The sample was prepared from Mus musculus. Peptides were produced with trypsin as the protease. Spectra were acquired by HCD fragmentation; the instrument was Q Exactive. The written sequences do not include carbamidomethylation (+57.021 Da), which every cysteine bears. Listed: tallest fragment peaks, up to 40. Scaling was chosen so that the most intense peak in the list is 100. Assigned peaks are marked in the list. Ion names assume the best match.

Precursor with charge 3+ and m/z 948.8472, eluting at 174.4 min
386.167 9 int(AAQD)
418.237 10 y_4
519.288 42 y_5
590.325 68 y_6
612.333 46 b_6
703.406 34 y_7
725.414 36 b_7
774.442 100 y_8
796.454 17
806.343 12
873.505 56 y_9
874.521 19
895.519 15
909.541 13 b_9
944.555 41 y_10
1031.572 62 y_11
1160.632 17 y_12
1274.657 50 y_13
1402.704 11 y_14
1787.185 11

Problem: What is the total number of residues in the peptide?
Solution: Its length is 28 residues.

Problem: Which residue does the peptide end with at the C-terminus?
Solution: It is arginine (R).

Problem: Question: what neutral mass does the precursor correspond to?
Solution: 2843.520 Da. Working: subtract the proton mass 1.00728 from the m/z, then multiply by 3.

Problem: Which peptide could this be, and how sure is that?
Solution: IAAQDLLLAVATDFQNESAVALATAATR [good, 90%]

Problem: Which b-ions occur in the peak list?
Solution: b6, b7 and b9.

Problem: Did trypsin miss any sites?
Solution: None present.

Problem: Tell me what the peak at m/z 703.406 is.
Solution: The ion at m/z 703.406 is y_7, corresponding to the last 7 residues (LATAATR), charge 1+.